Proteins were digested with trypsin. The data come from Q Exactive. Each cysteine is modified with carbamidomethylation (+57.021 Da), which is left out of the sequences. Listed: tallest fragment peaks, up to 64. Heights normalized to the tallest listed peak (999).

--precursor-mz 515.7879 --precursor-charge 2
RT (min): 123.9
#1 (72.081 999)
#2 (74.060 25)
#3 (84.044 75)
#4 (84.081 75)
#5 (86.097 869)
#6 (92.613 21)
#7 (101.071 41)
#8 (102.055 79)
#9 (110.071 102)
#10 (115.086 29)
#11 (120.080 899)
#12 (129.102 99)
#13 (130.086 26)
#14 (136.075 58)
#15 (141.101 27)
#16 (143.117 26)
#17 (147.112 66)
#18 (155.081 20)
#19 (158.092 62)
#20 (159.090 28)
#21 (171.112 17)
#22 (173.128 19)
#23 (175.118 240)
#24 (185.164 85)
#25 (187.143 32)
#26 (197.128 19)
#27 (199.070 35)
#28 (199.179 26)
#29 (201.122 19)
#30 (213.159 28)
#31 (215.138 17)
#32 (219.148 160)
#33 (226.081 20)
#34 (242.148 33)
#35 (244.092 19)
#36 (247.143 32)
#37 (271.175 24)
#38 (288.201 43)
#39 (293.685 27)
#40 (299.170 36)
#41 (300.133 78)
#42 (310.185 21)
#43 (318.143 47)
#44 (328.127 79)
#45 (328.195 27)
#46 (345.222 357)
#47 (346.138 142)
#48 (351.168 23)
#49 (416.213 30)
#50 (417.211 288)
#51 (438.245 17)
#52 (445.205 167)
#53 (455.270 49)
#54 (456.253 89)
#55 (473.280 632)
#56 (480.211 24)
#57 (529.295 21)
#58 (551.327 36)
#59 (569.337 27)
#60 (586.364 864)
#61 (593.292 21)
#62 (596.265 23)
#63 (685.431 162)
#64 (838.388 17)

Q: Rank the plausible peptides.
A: [Gln->pyro-Glu]-QSFVIQGLR [99%]

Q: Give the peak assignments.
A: 72.08 [immonium V], 84.04 [a1], 86.10 [immonium L/I], 101.07 [immonium Q], 120.08 [immonium F], 143.12 [int(GL-28)], 158.09 [y1-17], 171.11 [int(GL)], 175.12 [y1], 185.16 [int(VI-28)], 199.07 [b2], 213.16 [int(VI)], 219.15 [int(FV-28)], 242.15 [int(IQ)], 247.14 [int(FV)], 271.18 [y2-17], 288.20 [y2], 293.69 [y5(2+)], 299.17 [int(IQG)], 318.14 [a3], 328.13 [b3-18], 328.20 [y3-17], 345.22 [y3], 346.14 [b3], 417.21 [a4], 445.21 [b4], 455.27 [y4-18], 456.25 [y4-17], 473.28 [y4], 569.34 [y5-17], 586.36 [y5], 685.43 [y6]

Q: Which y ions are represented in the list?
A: y1, y2, y3, y4, y5 and y6.

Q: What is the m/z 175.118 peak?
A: It is y1 at m/z 175.118: the last residue (R), charge 1+.